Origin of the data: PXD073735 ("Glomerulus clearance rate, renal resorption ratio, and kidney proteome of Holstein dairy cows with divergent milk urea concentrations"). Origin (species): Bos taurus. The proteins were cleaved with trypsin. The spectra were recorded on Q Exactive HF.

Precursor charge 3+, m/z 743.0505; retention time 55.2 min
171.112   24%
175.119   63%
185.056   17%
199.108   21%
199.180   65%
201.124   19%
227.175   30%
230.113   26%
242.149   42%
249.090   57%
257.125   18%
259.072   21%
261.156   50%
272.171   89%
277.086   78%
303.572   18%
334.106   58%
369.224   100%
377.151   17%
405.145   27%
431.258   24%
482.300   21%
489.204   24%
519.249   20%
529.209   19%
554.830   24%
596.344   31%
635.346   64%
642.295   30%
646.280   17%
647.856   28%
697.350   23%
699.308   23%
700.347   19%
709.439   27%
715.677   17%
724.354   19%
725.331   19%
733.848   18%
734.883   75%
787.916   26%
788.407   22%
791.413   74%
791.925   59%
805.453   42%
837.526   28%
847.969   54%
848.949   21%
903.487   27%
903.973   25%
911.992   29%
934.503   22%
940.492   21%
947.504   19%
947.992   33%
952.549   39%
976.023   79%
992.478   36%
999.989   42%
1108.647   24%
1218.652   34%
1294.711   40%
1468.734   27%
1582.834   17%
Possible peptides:
- M[Oxidation]EGAQILC[Propionamide]GEGVDKLNLPPR (probable, 90%)
Modifications: oxidation on M1 and propionamide on C8
Chemical formula: C94H159N27O31S2
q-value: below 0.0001
Protein match: 2-aminomuconic semialdehyde dehydrogenase (ALDH8A1, Q0P5F9)
Protein positions: 347-366
Taxon: Bos taurus
Observed mass: 2226.130 Da
Ion assignments:
175.119: y(1)
199.180: internal-IL-CO
227.175: internal-IL
242.149: internal-QI
249.090: a(2)
257.125: internal-GAQ
259.072: b(2)-H2O
272.171: y(2)
277.086: b(2)
334.106: b(3)
369.224: y(3)
377.151: a(4)
405.145: b(4)
482.300: y(4)
554.830: y(10) 2+
596.344: y(5)
646.280: b(6)
647.856: y(12) 2+
709.439: y(6)
734.883: y(13) 2+
791.413: y(14) 2+
837.526: y(7)
847.969: y(15) 2+
903.487: y(16)-NH3 2+
911.992: y(16) 2+
947.504: y(17) 2+
952.549: y(8)
976.023: y(18) 2+
1108.647: y(10)
1294.711: y(12)
1468.734: y(13)